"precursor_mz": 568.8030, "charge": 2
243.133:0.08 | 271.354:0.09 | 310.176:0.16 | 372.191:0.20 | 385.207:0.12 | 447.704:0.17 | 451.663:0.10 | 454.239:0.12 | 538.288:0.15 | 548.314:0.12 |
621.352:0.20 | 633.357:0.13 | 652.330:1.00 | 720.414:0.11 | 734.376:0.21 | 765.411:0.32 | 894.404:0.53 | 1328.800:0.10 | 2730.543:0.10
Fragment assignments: 310.176 [y2]; 538.288 [y4]; 652.330 [y5]; 765.411 [y6]; 372.191 [b3]
Top candidate: (pyro)-QFLLNVEYK - 0.99
Modifications: cyclisation to pyroglutamate on the N-terminus; Elemental formula: C55H81N11O15; Bond coverage: 4 of 8; From protein: Staphylococcal nuclease domain-containing protein 1 (NEMVEDRAFT_v1g183195, A7RXU0); Residues whose order the peaks leave open: Q1-L3, V6-E7, Y8-K9

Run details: The specimen is from Nematostella vectensis. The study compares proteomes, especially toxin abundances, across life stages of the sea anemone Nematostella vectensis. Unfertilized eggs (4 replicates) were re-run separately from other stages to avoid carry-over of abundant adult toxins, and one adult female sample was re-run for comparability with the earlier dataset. Proteins were digested with trypsin. Instrument: Q Exactive. The peak lists were processed by MaxQuant, which moves fragments of known charge to their 1+ m/z.